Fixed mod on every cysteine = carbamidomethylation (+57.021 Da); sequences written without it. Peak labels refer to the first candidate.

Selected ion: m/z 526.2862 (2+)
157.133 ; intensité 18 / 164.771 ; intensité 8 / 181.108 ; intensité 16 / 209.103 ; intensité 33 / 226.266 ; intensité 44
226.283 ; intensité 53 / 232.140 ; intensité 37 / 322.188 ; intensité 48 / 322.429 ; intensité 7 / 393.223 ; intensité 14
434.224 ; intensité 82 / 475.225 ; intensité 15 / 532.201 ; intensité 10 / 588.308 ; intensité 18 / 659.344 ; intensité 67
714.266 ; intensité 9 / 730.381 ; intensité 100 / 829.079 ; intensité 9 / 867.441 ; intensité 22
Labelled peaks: a2 at 157.133, internal HA-CO at 181.108, internal HA at 209.103, y2 at 232.140, b3 at 322.188, b4 at 393.223, y8 2+ at 434.224, y4 at 475.225, y5 at 588.308, y6 at 659.344, y7 at 730.381, y8 at 867.441
What it could be:
1. AIHAAIQDGR: 0.99
Formula: C44H74N16O14 | Error: +0.8 ppm | Intensity explained: 77% | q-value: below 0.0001 | Species: Chlamydomonas reinhardtii | Residues the ladder does not order: A1-I2, Q7-D8, G9-R10

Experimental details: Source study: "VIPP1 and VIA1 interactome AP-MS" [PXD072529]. Species in the dataset: Synechocystis sp. PCC 6803 and Chlamydomonas reinhardtii. Sample conditions: extract: co-immunoprecipitation eluate, in-gel trypsin digest. Peptides were produced with trypsin as the protease. Ion dissociation was performed by HCD.